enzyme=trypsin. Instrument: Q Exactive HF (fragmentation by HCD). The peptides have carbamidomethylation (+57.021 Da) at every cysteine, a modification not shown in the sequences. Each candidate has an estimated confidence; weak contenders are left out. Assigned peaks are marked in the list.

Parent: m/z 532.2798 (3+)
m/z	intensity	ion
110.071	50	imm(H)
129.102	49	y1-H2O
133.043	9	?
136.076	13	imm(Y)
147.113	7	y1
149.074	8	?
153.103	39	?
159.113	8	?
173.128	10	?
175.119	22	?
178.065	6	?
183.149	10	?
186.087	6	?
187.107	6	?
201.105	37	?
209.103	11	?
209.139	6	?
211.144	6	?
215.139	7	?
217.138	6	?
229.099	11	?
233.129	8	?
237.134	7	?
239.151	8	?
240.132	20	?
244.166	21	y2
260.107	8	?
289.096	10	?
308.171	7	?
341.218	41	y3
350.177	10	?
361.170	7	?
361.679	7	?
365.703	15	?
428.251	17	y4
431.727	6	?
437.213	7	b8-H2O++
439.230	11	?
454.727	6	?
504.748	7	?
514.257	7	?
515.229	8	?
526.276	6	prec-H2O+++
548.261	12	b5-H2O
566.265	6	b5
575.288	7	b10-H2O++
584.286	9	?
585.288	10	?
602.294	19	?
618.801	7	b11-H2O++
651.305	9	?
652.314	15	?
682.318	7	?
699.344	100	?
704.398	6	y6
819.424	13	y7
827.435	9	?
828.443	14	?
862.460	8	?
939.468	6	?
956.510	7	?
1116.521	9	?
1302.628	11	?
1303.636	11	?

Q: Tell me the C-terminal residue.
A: K (lysine).

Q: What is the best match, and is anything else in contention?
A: EGNHKPIDYLSPPK
Confidence: very high

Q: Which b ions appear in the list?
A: b5.

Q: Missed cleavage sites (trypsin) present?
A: No missed cleavages.